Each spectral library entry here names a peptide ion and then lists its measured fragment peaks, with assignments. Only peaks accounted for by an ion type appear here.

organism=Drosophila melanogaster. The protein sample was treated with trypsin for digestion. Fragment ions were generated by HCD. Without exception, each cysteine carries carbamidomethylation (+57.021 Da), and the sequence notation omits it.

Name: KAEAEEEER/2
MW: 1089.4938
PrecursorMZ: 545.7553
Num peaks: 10
101.1082 16 a1
175.1197 42 y1
287.1372 20 y2-NH3
304.1632 42 y2
400.2192 21 b4
562.2504 16 y4
691.2966 20 y5
762.3273 39 y6
891.3719 66 y7
962.4077 100 y8
Est. probability: 99%

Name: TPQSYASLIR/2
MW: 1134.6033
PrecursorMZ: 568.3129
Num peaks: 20
101.0717 35 imm Q
136.0764 15 imm Y
158.0927 6 y1-NH3
171.1134 31 a2
175.1196 44 y1
181.0975 5 b2-H2O
199.1086 16 b2
288.2030 5 y2
313.1511 7 internal PQS
401.2881 7 y3
414.1992 5 b4
488.3209 21 y4
509.2737 6 y9-NH3++
517.7867 20 y9++
559.3579 39 y5
722.4224 40 y6
809.4547 100 y7
919.5010 6 y8-H2O
920.4892 19 y8-NH3
937.5139 49 y8
Est. probability: 99%